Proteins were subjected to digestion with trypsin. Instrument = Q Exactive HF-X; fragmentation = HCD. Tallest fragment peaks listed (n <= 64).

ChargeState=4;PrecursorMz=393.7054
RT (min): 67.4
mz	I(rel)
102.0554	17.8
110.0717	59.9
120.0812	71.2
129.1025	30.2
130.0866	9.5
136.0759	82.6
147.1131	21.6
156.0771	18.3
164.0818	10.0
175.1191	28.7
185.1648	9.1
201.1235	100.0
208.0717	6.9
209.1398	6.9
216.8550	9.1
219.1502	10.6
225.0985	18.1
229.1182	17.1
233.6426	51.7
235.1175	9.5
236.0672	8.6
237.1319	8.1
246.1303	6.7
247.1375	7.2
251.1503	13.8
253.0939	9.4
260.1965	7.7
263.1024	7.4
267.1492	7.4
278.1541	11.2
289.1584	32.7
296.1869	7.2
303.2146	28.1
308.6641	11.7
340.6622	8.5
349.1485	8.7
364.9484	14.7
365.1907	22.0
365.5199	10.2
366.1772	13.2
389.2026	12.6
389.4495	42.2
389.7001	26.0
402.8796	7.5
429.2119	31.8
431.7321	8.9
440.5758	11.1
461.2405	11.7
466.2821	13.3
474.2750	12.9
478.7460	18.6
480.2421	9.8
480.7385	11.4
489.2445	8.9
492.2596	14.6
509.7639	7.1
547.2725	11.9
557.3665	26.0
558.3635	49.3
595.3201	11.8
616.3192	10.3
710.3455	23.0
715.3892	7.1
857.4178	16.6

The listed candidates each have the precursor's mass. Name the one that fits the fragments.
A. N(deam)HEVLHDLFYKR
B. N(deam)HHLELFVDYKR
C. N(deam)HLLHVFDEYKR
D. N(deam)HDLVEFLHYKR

C, peptide N(deam)HLLHVFDEYKR. The counts of b and y ions that match are 8 for A, 6 for B, 19 for C and 6 for D.

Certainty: 98%
Labelled peaks:
mz,ion
102.0554,immonium E
110.0717,immonium H
120.0812,immonium F
136.0759,immonium Y
175.1191,y1
225.0985,a2
233.6426,y3++
236.0672,b2-NH3
251.1503,int. HL
253.0939,b2
263.1024,int. FD
289.1584,y4-H2O++
303.2146,y2
308.6641,b5++
349.1485,b3-NH3
364.9484,y11++++
366.1772,b3
389.2026,parent-H2O++++
389.4495,parent-NH3++++
389.7001,parent-NH3++++ iso1
402.8796,y9+++
429.2119,y6++
431.7321,b7++
440.5758,y10+++
466.2821,y3
478.7460,y7++
480.2421,b8-H2O++
489.2445,b8++
547.2725,y8++
595.3201,y4
616.3192,b5
710.3455,y5
715.3892,b6
857.4178,y6